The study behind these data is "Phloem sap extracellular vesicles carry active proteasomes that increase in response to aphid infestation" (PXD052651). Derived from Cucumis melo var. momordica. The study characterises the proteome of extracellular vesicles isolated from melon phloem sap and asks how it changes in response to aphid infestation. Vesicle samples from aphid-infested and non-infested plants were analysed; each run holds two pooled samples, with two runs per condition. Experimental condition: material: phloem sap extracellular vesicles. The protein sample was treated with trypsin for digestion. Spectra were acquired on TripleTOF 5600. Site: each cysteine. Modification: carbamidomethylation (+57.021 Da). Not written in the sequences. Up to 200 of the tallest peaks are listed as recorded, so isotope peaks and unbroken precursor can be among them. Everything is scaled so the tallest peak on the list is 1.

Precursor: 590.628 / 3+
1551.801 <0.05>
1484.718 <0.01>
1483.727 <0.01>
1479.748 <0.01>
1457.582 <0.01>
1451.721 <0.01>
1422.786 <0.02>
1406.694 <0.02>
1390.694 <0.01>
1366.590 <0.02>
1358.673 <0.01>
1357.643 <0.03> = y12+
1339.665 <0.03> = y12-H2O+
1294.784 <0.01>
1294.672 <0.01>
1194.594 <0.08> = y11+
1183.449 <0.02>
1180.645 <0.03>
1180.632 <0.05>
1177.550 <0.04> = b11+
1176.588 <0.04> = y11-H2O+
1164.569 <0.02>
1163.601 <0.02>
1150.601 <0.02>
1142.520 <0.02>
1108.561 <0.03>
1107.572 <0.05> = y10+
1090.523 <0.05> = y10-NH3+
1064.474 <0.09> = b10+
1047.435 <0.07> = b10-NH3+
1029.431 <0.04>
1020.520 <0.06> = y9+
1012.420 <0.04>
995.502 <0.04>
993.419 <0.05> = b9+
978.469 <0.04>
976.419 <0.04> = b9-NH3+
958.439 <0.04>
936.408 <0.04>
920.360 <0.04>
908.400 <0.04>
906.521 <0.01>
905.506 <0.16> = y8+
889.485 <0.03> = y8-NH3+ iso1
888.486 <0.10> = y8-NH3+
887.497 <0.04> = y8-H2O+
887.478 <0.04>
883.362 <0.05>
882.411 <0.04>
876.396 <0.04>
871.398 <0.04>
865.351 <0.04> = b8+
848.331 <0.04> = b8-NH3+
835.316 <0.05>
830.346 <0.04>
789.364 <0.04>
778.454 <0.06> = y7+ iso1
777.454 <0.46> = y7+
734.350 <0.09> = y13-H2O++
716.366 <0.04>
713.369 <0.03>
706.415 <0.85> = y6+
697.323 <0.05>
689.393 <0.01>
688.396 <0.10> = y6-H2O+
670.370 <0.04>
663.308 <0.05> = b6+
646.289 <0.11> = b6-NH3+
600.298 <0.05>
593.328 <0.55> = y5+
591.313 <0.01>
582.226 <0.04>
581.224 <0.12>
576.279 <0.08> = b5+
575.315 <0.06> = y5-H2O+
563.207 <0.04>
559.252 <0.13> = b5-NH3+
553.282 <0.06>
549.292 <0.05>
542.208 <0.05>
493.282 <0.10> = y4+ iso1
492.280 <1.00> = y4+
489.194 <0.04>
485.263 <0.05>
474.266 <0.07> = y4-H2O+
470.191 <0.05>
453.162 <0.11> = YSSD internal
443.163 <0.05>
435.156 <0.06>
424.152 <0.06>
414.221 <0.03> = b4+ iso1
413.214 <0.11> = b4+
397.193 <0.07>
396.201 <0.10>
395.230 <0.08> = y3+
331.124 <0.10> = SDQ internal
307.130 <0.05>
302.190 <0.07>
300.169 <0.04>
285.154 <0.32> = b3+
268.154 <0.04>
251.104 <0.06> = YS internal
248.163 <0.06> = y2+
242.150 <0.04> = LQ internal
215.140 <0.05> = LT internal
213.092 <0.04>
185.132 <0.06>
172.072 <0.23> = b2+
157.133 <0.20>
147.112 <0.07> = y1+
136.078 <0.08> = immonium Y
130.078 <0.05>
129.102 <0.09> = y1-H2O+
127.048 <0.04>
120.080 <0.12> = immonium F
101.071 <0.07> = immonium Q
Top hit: GNLQYSSDQALTPFTK
P(correct): 99%
Share of listed intensity explained: 70%
Cleavages seen: 14 of 15
Source protein: Agglutinin domain-containing protein (E5676_scaffold266G001160, A0A5D3DLV4)
Residues: 29-44
Neutral mass: 1768.862 Da
Order taken from the database: G1-N2